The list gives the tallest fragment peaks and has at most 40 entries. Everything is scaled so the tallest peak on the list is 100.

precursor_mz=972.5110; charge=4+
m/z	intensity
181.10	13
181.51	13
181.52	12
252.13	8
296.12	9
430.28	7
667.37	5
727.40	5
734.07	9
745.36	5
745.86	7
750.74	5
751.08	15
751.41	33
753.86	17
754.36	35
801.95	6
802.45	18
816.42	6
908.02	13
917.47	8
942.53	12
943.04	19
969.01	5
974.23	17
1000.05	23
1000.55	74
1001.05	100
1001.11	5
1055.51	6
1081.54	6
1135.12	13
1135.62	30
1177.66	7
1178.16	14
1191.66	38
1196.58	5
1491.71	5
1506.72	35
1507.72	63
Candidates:
  FALRGPGQPGPRPVTAPLADPTAIPNTNYTAEADAALR (60%)
Annotated peaks: 430.28 [y4]; 816.42 [y8]; 917.47 [y9 +T]; 1506.72 [y14]; 753.86 [y14^2]; 801.95 [b16^2]; 942.53 [b19^2 +PLA]; 1000.05 [b20^2 +D]; 943.04 [b19^2 iso1]

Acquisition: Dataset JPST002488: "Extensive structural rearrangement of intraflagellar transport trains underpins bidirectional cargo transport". The sample analysed here came from Chlamydomonas reinhardtii. The sample: strain: CC-4422 (dhc1b-3, mt+); genotype: dhc1b-3 temperature-sensitive dynein-2 heavy chain mutant; material: cilia; treatment: 34 °C for 10 hours, in situ DSSO cross-linking; medium: Tris-acetate-phosphate (TAP); extract: DSSO cross-linked peptides, size exclusion chromatography fraction; fraction: SEC B2. Proteins were subjected to digestion with trypsin. Source instrument: Orbitrap Eclipse.